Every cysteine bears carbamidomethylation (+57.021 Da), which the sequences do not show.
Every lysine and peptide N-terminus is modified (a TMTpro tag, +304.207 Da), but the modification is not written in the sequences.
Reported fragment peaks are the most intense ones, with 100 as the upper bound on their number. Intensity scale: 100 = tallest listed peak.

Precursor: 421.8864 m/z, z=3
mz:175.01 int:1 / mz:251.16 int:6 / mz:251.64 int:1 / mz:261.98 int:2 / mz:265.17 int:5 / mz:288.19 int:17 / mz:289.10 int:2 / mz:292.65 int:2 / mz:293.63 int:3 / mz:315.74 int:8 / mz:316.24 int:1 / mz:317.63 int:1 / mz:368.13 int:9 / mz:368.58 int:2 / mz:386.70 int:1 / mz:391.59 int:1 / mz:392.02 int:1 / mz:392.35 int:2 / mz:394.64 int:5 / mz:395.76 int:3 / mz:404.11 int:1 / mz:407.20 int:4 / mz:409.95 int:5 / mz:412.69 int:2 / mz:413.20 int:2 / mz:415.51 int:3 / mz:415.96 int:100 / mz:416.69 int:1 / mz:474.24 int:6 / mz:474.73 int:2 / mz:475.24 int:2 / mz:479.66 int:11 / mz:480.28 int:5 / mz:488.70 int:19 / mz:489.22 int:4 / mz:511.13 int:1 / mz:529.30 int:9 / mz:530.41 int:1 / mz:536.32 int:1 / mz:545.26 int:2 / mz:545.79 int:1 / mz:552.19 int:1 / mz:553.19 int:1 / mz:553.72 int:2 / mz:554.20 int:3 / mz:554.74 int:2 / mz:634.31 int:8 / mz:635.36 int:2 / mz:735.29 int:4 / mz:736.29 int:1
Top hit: SHTCGELR (0.99)
Theoretical neutral mass: 1262.6362 Da; Intensity explained: 72%; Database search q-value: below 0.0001; Protein's organism: Streptomyces formicae
Annotation: 265.17 [b2^2+], 288.19 [y2], 315.74 [b3^2+], 368.13 [y6^2+], 415.96 [precursor-18^3+], 474.24 [y4], 479.66 [b6-18^2+], 488.70 [b6^2+], 529.30 [b2], 530.41 [b2 isotope], 545.26 [b7^2+], 634.31 [y5], 635.36 [y5 isotope], 735.29 [y6], 736.29 [y6 isotope]

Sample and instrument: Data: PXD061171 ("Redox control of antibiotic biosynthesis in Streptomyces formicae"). Source organism: Streptomyces formicae. Cleaved with trypsin. Fragmentation by CID; spectra measured on Orbitrap Eclipse. Fragment tolerance: 0.5 m/z.